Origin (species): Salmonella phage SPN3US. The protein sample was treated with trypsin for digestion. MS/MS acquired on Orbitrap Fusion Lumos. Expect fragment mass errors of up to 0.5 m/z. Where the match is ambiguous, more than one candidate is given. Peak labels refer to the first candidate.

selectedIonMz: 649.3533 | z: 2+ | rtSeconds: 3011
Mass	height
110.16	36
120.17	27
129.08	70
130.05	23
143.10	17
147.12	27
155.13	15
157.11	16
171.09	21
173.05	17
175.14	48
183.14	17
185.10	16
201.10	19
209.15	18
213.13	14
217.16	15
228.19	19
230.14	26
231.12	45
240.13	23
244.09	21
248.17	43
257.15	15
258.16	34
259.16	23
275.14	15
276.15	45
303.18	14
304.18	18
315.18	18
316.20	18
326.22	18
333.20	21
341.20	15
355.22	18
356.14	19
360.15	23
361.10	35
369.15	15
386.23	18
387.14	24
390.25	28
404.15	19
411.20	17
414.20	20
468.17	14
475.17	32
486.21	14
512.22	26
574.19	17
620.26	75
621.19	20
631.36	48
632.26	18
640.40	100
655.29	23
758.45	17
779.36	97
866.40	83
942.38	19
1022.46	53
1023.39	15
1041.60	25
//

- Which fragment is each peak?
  [(110.16, "immonium H"), (157.11, "y1-H2O"), (175.14, "y1"), (248.17, "a2"), (276.15, "b2"), (390.25, "y7 2+"), (404.15, "a4"), (411.20, "y3"), (414.20, "b4-H2O"), (640.40, "p-H2O 2+"), (655.29, "b7-H2O"), (779.36, "y7"), (866.40, "y8"), (1022.46, "y10"), (1023.39, "y10 isotope")]

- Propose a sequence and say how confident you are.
  QFGVSPGTIHVR
Match probability: 0.99

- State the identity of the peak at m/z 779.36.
  The peak at m/z 779.36 is y7: the last 7 residues (PGTIHVR), charge 1+.

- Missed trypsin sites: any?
  No missed cleavages.